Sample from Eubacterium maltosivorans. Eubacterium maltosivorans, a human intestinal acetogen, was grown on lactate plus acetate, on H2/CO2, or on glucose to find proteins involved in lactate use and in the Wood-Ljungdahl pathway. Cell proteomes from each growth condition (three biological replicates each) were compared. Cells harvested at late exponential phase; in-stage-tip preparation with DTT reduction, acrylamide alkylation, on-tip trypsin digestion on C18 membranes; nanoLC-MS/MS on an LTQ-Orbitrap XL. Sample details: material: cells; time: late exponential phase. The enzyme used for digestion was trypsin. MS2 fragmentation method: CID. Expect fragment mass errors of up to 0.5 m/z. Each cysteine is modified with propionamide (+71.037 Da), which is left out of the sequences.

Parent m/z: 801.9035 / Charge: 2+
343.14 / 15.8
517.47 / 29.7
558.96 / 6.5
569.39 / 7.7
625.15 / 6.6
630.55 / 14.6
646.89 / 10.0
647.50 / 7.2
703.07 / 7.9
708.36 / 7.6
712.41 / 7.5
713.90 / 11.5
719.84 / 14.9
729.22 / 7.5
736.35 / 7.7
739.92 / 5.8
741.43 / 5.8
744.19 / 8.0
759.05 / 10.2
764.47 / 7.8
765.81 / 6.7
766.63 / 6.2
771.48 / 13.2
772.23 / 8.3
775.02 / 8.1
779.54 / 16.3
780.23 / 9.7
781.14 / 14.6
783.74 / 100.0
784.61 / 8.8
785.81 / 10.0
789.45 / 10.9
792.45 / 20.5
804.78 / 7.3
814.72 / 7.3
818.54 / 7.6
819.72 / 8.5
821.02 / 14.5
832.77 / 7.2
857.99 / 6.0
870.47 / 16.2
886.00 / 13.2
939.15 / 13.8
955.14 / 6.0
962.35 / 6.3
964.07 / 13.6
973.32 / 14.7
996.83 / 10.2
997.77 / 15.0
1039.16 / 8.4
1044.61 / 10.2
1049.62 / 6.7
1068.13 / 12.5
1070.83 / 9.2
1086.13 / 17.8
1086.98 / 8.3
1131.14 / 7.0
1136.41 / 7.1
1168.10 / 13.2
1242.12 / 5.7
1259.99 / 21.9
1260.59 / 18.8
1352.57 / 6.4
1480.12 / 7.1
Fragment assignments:
343.14  y3
517.47  y4
630.55  y5
1044.61  y9
736.35  y14^2
789.45  b8
973.32  b10
1260.59  b12
771.48  b8-18
Suggested sequence: MGEAAVTEALLCPAR - 99%
Intensity explained: 18%; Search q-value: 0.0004; Organism: Eubacterium maltosivorans; Precursor neutral mass: 1601.792 Da